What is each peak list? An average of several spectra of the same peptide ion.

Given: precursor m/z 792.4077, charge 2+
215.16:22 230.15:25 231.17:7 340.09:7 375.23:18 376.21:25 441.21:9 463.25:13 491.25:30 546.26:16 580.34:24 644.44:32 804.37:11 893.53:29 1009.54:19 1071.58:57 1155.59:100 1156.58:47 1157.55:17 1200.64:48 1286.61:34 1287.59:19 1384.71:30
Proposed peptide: TVPMFN[Deamidated]EALAEL[Label:13C(6)]NK
Estimated confidence: 0.90
Modified residues: deamidation on N6 and a heavy SILAC label on L12
Chemical formula: C64[13C]6H112N16O23S
Intensity explained: 44%
Bond coverage: 4 of 13
Species: Escherichia coli
Order not fixed by the main ion series: T1-P3, F5-N6, E7-L9, A10-K14
What each peak is: 580.34 = y(5) | 893.53 = y(8) | 1155.59 = y(10) | 1286.61 = y(11) | 491.25 = y(4)-H2O | 1156.58 = y(10) 13C | 1287.59 = y(11) 13C

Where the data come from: Sample source (organism): Escherichia coli. Ions fragmented via HCD. Low-resolution MS/MS; allow 0.5 m/z on fragment masses.